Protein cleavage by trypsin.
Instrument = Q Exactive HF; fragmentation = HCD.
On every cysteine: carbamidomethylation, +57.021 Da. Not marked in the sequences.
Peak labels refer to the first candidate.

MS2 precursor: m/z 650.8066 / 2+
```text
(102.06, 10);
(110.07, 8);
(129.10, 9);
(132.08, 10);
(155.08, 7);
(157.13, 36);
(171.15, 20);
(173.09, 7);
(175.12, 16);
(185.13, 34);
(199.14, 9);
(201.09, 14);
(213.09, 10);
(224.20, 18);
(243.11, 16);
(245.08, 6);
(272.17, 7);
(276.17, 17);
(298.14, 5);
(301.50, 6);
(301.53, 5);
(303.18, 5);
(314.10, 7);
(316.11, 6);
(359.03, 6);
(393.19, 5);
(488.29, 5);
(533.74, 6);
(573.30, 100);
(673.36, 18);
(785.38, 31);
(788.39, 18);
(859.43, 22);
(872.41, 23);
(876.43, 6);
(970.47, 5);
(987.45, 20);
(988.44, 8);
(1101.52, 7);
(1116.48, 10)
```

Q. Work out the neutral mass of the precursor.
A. 1299.599 Da, from (m/z − 1.00728) × 2.

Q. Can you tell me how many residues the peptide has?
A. Its length is 12 residues.

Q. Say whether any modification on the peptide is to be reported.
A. No reportable modification.

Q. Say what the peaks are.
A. 175.12: y1, 276.17: y2, 573.30: y5, 785.38: y7, 393.19: y7++, 872.41: y8, 1116.48: y10, 185.13: b2, 157.13: a2, 173.09: int(AE-CO), 201.09: int(AE), 213.09: int(PD), 245.08: int(ED), 298.14: int(PAE), 316.11: int(AED), 102.06: immonium E

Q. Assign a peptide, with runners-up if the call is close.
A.
1. LAEDSPDPAETR, almost certain, 99%